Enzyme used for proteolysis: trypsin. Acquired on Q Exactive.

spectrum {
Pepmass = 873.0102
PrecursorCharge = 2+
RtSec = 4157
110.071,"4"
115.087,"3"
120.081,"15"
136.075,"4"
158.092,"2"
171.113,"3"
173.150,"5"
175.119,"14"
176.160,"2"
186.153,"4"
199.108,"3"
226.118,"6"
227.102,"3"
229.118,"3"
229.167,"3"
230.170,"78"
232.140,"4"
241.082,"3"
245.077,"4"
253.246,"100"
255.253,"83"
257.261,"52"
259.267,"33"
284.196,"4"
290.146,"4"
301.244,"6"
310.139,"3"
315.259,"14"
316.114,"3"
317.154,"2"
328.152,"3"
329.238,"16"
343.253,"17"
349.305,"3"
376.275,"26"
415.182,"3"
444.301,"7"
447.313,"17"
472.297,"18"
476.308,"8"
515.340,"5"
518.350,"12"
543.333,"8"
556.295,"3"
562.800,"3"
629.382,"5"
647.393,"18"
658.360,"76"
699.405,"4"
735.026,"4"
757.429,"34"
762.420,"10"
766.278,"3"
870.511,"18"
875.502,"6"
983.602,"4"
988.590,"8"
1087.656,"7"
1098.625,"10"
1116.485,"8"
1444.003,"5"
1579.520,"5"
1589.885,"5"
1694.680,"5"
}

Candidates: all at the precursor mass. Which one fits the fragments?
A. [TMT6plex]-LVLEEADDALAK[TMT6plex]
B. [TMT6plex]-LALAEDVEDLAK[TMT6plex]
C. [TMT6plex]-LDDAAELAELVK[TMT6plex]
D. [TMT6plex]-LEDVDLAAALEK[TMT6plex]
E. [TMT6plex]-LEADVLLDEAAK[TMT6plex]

Answer: E
Matches among the b and y ions: 3 for A, 3 for B, 2 for C, 3 for D and 16 for E.

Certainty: very strong, 99%
Ion assignments: tag ion (230.170) | a1 (315.259) | int EAD (316.114) | b1 (343.253) | y1 (376.275) | int EADV (415.182) | a2 (444.301) | y2 (447.313) | b2 (472.297) | a3 (515.340) | y3 (518.350) | b3 (543.333) | y4-H2O (629.382) | y4 (647.393) | b4 (658.360) | b5 (757.429) | y5 (762.420) | b6 (870.511) | y6 (875.502) | b7 (983.602) | y7 (988.590) | y8 (1087.656) | b8 (1098.625)